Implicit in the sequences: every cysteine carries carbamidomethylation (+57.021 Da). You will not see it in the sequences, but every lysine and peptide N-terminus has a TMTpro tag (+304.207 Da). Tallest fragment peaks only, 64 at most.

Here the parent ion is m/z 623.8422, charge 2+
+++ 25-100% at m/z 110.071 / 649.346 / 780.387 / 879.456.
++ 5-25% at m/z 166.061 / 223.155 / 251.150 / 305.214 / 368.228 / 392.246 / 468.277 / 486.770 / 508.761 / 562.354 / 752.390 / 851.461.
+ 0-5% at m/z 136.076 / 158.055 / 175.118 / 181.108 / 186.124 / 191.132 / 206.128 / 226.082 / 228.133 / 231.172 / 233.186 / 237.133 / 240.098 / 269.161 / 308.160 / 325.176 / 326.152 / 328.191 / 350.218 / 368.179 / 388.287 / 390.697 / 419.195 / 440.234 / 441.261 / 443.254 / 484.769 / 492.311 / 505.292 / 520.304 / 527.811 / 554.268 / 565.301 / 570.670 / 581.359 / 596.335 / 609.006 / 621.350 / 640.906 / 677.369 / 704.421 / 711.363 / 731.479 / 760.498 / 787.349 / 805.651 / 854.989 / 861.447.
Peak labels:
* 231.17 = y2 +LV
* 368.23 = y3 +H
* 392.25 = b1 +S
* 520.30 = b2 +Q
* 649.35 = b3 +E
* 780.39 = b4 +M
* 879.46 = b5 +V
* 508.76 = b6++ +H
* 565.30 = b7++ +L
* 350.22 = y3-H2O
* 861.45 = b5-H2O
* 492.31 = a2
* 621.35 = a3
* 752.39 = a4
* 851.46 = a5
* 223.16 = internal-HL-CO
* 237.13 = internal-VH
* 251.15 = internal-HL
* 110.07 = imm. H
* 305.21 = cleaved tag
Interpretation: SQEMVHLV
Confidence: 0.99
Formula: C48[13C]7H92N12[15N]2O16S
Precursor mass error: -1.1 ppm
Share of listed intensity explained: 76%
Bonds covered: 7 of 7
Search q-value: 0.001
Organism: Homo sapiens
Precursor neutral mass: 1245.670 Da
Order taken from the database: none

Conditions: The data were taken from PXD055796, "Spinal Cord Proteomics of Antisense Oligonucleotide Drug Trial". Origin (species): Homo sapiens. Recorded for this sample: run type: fraction series; material: spinal cord tissue; extract: high-pH reversed-phase peptide fraction; fraction: 62. Enzyme used for proteolysis: trypsin. MS instrument: Orbitrap Astral | fragmentation: HCD.